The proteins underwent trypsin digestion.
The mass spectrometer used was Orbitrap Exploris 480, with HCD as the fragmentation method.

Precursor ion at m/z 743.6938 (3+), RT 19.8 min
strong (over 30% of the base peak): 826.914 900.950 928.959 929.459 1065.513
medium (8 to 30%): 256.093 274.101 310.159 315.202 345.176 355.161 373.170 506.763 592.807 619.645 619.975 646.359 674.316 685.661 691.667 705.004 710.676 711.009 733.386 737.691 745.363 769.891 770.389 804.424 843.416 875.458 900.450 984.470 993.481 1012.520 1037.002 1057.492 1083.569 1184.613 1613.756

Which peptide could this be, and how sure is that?
VGSEGFNK(bio)TAHAASPYAAPK
Certainty: strong, 90%
Other candidates: none in contention

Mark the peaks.
  315.202 y3
  646.359 y6
  733.386 y7
  804.424 y8
  875.458 y9
  1012.520 y10
  506.763 y10^2+
  1083.569 y11
  1184.613 y12
  592.807 y12^2+
  769.891 y13^2+
  826.914 y14^2+
  900.450 y15^2+
  928.959 y16^2+
  1037.002 y18^2+
  691.667 y18^3+
  1065.513 y19^2+
  710.676 y19^3+
  373.170 b4
  355.161 b4-H2O
  984.470 b18-H2O^2+
  345.176 a4
  737.691 prec-H2O^3+
  256.093 int. GSE-H2O
  274.101 int. GSE
  711.009 y19^3+ M+1
  770.389 y13^2+ M+1
  900.950 y15^2+ M+1
  929.459 y16^2+ M+1